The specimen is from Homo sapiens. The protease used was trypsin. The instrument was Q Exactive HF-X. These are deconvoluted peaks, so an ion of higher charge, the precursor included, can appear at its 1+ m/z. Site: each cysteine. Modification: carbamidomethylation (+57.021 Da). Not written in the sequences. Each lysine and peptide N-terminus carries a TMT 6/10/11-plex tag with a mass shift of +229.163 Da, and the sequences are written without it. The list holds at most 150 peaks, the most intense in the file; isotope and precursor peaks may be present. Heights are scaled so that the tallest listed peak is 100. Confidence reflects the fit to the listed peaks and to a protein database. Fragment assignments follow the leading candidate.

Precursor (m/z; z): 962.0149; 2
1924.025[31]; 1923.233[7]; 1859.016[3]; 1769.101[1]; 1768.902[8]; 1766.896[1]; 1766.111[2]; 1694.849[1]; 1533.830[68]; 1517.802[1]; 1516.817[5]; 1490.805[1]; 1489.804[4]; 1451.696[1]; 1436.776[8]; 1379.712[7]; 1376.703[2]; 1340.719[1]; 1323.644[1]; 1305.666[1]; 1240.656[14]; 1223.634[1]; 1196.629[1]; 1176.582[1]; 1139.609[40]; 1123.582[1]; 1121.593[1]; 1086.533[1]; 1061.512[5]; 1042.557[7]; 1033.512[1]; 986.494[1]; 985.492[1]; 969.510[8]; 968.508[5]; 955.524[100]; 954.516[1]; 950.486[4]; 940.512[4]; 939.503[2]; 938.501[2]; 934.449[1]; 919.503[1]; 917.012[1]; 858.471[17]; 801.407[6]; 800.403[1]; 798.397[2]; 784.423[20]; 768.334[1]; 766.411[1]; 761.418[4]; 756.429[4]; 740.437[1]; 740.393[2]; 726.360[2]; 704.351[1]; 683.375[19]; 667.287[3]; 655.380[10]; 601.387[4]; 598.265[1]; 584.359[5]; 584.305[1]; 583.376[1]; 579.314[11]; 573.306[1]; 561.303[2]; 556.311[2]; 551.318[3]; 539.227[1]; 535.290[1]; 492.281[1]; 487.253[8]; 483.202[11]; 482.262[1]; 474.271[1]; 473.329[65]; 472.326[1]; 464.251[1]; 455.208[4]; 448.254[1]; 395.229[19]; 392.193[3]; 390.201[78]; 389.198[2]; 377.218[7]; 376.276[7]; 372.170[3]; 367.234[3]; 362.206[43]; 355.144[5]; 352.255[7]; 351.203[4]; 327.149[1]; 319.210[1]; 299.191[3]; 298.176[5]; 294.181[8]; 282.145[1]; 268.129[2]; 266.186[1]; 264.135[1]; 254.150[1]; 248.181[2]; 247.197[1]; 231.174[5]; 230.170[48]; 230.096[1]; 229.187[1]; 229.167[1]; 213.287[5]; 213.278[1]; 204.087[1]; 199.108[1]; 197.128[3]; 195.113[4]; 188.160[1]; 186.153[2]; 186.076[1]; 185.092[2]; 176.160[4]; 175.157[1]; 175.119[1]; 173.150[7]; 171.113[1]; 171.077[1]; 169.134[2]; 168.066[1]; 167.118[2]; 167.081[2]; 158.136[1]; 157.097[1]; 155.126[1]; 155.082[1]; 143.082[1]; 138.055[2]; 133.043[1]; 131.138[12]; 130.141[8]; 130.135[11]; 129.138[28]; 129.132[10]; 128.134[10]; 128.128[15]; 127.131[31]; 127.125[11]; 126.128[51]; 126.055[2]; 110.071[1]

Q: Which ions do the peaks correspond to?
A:
- y1 +K, 376.28
- y2 +P, 473.33
- y3 +Q, 601.39
- y4 +C, 761.42
- y5 +P, 858.47
- y6 +P, 955.52
- y7 +S, 1042.56
- y8 +P, 1139.61
- y9 +T, 1240.66
- y11 +PV, 1436.78
- y12 +P, 1533.83
- b1 +C, 390.20
- b2 +P, 487.25
- b3 +P, 584.31
- b4 +V, 683.38
- b5 +T, 784.42
- b7 +PS, 968.51
- y3-18, 583.38
- y3-17, 584.36
- y6-17, 938.50
- y8-18, 1121.59
- y8-18^2+, 561.30
- y9-17, 1223.63
- y12-17, 1516.82
- b5-18, 766.41
- a1, 362.21
- a3, 556.31
- a4, 655.38
- a5, 756.43
- a7, 940.51
- internal PS-28, 157.10
- internal PS-18, 167.08
- internal PP-28, 167.12
- internal PV-28, 169.13
- internal TP-28, 171.11
- internal PS, 185.09
- internal PP, 195.11
- internal PV, 197.13
- internal TP, 199.11
- internal PSP-18, 264.14
- internal PSP, 282.15
- internal PPV, 294.18
- internal PVT, 298.18
- internal PPC, 355.14
- internal PPVT, 395.23
- internal PVTPS, 482.26
- internal PPCQ, 483.20
- internal PPVTP, 492.28
- internal PSPPC, 539.23
- internal PPVTPS, 579.31
- internal PSPPCQ, 667.29
- immonium C(cam), 133.04
- whole tag, 230.17
- reporter ion, 126.13
- reporter ion, 127.13
- reporter ion, 127.13
- reporter ion, 128.13
- reporter ion, 128.13
- reporter ion, 129.13
- reporter ion, 129.14
- reporter ion, 130.14
- reporter ion, 130.14
- reporter ion, 131.14
- whole tag iso1, 231.17
- y6-17 iso1, 939.50

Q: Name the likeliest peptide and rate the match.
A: CPPVTPSPPCQPK
Posterior probability: 99%
Competing matches: -